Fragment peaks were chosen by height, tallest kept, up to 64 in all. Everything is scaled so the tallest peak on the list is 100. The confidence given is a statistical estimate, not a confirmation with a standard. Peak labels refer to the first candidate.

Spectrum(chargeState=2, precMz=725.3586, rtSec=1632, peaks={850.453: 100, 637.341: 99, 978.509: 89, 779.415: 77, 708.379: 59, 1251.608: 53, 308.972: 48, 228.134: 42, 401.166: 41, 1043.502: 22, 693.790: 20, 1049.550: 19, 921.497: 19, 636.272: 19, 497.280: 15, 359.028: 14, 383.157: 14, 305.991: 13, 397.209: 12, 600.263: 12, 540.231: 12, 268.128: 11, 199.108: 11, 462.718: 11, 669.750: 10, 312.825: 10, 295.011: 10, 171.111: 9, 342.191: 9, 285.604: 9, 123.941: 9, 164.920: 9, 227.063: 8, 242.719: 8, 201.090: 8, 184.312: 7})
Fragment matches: 637.341 is y6, 708.379 is y7, 779.415 is y8, 850.453 is y9, 921.497 is y10, 978.509 is y11, 1049.550 is y12, 1251.608 is y14, 199.108 is b2, 401.166 is b4, 600.263 is b7, 268.128 is b3-H2O, 383.157 is b4-H2O, 171.111 is a2
Candidate: PTSDAGAAAAPNPGPR (very strong, 99%)
Error: +1.3 ppm
Taxon: Homo sapiens

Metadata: Material from Homo sapiens was analysed. How were the ions fragmented? By HCD.